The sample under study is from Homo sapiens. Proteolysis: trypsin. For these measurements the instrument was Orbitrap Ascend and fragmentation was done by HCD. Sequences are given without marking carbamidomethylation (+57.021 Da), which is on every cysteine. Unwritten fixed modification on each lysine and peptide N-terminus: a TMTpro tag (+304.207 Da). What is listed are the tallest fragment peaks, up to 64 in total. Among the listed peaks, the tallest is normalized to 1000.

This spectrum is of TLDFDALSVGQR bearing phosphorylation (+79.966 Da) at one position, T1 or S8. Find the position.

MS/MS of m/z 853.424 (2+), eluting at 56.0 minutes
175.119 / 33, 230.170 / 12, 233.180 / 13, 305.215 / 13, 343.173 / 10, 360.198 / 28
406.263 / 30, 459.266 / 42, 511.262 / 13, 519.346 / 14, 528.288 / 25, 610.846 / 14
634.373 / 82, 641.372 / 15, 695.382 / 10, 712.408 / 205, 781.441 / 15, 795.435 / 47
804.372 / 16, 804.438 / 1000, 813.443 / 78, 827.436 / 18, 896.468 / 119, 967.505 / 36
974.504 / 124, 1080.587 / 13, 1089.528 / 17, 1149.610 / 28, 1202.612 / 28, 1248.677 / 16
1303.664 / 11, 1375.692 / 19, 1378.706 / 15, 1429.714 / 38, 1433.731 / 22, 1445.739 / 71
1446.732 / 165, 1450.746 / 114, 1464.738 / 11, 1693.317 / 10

The ion evidence from b3 at 634.373, b5 at 896.468 and b6 at 967.505 matches a modified S8 and not a modification on T1. site: S8 | peptide: TLDFDALS(ph)VGQR.

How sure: confident
Fragment ions: 175.119 [y1]; 360.198 [y3]; 459.266 [y4]; 406.263 [b1]; 519.346 [b2]; 634.373 [b3]; 781.441 [b4]; 896.468 [b5]; 967.505 [b6]; 1080.587 [b7]; 343.173 [y3-17]; 528.288 [y5-98]; 641.372 [y6-98]; 712.408 [y7-98]; 827.436 [y8-98]; 974.504 [y9-98]; 1089.528 [y10-98]; 1202.612 [y11-98]; 1149.610 [b8-98]; 1248.677 [b9-98]; 804.438 [parent-98(2+)]; 305.215 [tag ion]